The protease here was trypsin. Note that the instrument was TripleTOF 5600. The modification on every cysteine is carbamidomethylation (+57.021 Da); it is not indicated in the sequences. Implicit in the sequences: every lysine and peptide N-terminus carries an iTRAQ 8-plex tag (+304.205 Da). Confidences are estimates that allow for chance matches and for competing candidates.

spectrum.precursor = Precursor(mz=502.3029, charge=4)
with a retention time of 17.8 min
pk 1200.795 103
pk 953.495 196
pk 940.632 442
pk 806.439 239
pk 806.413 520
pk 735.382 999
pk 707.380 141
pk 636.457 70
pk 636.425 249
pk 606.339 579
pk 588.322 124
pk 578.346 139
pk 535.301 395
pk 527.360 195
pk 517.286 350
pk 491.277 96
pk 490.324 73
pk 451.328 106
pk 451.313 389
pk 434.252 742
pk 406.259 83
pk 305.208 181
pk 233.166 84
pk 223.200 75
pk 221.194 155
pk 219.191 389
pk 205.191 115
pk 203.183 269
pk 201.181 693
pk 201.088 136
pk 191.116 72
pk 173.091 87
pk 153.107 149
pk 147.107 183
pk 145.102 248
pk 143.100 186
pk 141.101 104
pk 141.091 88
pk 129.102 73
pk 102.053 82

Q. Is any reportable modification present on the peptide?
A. None to report.

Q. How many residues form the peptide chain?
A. Number of residues: 10.

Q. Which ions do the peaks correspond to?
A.
451.313: y1
940.632: y3
527.360: y4++
1200.795: y5
636.425: y6++
434.252: b1
535.301: b2
606.339: b3
735.382: b4
806.413: b5
953.495: b6
517.286: b2-H2O
588.322: b3-H2O
406.259: a1
578.346: a3
173.091: int(TA)
201.088: int(AE)
490.324: int(GK)
102.053: E immonium

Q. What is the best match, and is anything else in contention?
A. ETAEAFLGKK
Estimated confidence: firm
Runners-up: none